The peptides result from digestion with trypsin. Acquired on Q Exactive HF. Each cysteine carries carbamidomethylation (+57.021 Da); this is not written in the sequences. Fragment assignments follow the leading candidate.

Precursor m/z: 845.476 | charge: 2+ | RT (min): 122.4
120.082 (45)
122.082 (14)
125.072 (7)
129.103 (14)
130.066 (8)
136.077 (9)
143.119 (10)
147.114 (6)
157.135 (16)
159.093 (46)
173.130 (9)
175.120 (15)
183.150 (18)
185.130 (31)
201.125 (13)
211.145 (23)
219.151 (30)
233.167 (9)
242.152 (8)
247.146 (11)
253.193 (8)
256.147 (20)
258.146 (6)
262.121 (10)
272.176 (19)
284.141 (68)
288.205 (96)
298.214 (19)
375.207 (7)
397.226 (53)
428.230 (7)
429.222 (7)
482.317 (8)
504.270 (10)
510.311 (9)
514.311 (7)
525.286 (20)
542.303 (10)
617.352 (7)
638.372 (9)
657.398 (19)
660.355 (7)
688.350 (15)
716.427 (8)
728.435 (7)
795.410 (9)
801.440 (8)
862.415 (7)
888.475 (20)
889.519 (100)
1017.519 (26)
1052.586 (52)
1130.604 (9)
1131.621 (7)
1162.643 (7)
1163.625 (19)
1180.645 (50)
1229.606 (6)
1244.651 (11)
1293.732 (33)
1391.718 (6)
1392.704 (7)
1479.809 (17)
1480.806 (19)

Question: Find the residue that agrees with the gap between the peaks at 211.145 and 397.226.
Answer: With a residue mass of 186.079, tryptophan (W) matches the gap of 186.081.

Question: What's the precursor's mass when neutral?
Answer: First m/z − 1.00728, then × 2: 1688.937 Da.

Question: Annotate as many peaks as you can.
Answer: [(175.120, "y1"), (288.205, "y2"), (889.519, "y7"), (1052.586, "y8"), (1180.645, "y9"), (1293.732, "y10"), (1479.809, "y11"), (211.145, "b2"), (397.226, "b3"), (510.311, "b4"), (638.372, "b5"), (801.440, "b6"), (1162.643, "y9-H2O"), (1163.625, "y9-NH3"), (183.150, "a2"), (482.317, "a4"), (242.152, "int(IQ)"), (256.147, "int(PW-CO)"), (284.141, "int(PW)"), (428.230, "int(WIQ)"), (525.286, "int(PWIQ)"), (688.350, "int(PWIQY)"), (136.077, "imm. Y"), (159.093, "imm. W"), (1480.806, "y11+i")]

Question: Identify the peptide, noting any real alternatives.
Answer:
1. IPWIQYPIIYDIR - near certain, 99%

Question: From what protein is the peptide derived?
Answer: Prohibitin (A0A4D5S3B0, Ixodes scapularis), residues 106 to 118; it is shared, with other genes numbering 1.

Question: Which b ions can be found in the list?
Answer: b2, b3, b4, b5 and b6.

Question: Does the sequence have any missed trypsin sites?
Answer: None.

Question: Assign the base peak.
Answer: What appears at m/z 889.519 is y7, namely the last 7 residues (PIIYDIR), charge 1+.